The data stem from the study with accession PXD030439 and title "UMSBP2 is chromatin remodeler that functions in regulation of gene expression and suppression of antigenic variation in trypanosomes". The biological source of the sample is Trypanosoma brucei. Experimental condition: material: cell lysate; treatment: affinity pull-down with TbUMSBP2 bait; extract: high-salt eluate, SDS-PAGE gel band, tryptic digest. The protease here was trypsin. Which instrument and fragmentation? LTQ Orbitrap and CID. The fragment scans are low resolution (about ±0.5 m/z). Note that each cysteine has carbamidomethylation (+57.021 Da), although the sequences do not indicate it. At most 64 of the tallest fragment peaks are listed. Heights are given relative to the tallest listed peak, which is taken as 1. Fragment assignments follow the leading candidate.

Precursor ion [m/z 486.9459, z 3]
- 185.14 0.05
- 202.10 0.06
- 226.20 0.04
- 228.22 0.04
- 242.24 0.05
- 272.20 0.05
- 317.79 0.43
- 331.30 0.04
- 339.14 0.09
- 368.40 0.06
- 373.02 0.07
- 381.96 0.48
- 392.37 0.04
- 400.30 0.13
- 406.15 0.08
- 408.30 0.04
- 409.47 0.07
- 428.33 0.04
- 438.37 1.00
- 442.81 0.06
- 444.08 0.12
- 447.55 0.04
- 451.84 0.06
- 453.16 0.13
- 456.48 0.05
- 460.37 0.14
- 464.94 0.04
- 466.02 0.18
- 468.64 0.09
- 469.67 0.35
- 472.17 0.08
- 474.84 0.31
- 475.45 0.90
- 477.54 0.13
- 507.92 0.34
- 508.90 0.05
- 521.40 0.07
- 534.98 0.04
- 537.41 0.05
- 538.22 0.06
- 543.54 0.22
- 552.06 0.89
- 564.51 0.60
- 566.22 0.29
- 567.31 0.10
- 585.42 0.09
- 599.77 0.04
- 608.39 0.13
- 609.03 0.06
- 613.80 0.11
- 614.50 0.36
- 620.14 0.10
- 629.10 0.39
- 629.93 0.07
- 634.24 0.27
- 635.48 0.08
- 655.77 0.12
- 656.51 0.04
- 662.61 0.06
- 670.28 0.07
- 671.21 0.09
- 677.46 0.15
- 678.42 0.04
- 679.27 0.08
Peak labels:
272.20,y_2
317.79,y_5 2+
339.14,b_3-H2O
381.96,y_6 2+
400.30,y_3
406.15,y_10 3+
438.37,y_7 2+
444.08,y_11 3+
537.41,y_4
552.06,y_9 2+
566.22,b_5-H2O
585.42,b_10-H2O 2+
608.39,y_10 2+
634.24,y_5
Call: ENLNILKPHQPR - near certain, 99%
Modifications: none
Elemental formula: C64H107N21O18
Monoisotopic mass: 1457.8103 Da
Explained intensity: 39%
Bonds covered: 9 of 11
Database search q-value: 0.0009
Source protein: Paraflagellar rod component, putative (Tb11.01.5100, Q382I7)
Position in protein: 140-151
Organism: Trypanosoma brucei
Observed mass: 1457.816 Da